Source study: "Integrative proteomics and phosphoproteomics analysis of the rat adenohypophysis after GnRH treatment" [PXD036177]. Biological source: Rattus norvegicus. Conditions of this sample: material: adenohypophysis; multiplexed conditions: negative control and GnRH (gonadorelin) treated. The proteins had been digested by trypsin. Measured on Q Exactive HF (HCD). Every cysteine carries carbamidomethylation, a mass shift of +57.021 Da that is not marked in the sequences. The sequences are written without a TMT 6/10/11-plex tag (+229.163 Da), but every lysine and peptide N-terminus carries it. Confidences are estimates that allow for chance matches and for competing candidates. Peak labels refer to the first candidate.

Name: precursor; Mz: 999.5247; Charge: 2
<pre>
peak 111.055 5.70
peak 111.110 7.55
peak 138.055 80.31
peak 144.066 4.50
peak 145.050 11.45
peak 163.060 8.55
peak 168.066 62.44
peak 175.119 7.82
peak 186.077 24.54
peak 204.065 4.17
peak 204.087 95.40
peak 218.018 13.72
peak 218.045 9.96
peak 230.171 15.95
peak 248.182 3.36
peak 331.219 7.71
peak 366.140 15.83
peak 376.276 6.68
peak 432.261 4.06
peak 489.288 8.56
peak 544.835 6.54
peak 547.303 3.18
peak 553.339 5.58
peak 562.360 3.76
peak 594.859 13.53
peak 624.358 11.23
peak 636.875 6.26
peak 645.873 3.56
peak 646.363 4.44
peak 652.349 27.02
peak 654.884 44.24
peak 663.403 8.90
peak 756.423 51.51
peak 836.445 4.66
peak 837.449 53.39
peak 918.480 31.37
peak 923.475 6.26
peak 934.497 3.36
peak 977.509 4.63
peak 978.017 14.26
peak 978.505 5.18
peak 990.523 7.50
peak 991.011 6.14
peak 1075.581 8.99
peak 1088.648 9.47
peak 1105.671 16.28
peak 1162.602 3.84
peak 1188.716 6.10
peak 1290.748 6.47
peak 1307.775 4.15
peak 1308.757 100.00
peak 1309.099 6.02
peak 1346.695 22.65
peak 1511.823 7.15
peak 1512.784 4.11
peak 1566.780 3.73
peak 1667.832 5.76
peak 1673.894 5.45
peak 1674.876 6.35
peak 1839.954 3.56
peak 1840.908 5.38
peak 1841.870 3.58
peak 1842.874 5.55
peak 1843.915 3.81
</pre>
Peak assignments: y1 = 175.119; y10 = 978.505; y11 = 1075.581; y12 = 1162.602; y14 = 1346.695; y16 = 1566.780; y17 = 1667.832; b1 = 331.219; b2 = 432.261; b3 = 489.288; b4 = 652.349; b6 = 836.445; b7 = 923.475; a4 = 624.358; precursor-H2O²⁺ = 990.523; precursor-NH3²⁺ = 991.011; whole tag = 230.171
Match: TTGYPSSPATTTSGTALR (90%)
Mods: only the fixed ones
Chemical formula: C82[13C]4H141N22[15N]O31
Theoretical neutral mass: 1997.0268 Da
Precursor mass error: +4.0 ppm
Explained intensity: 16%
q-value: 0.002
Source protein: Chromodomain-helicase-DNA-binding protein 8 (Chd8, Q9JIX5)
Precursor neutral mass: 1997.035 Da
Residues the ladder does not order: P5-S6, A9-L17